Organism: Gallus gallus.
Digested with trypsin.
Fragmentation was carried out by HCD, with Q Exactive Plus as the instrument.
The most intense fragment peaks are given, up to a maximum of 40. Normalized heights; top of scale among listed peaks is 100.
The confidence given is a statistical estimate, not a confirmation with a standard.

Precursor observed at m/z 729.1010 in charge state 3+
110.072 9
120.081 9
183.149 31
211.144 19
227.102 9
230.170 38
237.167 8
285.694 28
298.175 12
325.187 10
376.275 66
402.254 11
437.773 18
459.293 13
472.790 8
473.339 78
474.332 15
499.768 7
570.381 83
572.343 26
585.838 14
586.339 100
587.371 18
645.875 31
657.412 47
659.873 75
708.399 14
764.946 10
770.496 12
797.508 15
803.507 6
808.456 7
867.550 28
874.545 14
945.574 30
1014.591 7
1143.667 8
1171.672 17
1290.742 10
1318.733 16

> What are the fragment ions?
{"586.339": "b7++", "570.381": "y3+", "659.873": "b8++", "376.275": "y1+", "657.412": "y4+", "230.170": "intact tag", "183.149": "internal PL-CO", "945.574": "b5+", "867.550": "y6+", "285.694": "y3++", "211.144": "internal PL", "437.773": "b4++", "1171.672": "b7+", "1318.733": "b8+", "708.399": "b9++", "874.545": "b4+", "770.496": "y5+", "298.175": "internal PLS", "402.254": "b3++", "1290.742": "a8+", "764.946": "b10++", "120.081": "imm F", "227.102": "internal PE", "237.167": "y2++", "1143.667": "y8+", "808.456": "b11++", "803.507": "b3+"}

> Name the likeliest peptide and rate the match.
[+229.1629]-SK[+229.1629]EAAPEFPLSPPK[+229.1629] (0.99)

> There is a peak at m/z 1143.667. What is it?
m/z 1143.667 = y8+; the last 8 residues (EFPLSPPK), charge 1+.

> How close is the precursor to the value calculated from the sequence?
The error is +2.2 ppm, given a calculated m/z of 729.0994.

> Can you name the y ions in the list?
y1, y2, y3, y4, y5, y6 and y8.

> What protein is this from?
Stathmin (STMN1, P31395), residues 28 to 41; the same sequence is also encoded elsewhere (other genes: 1).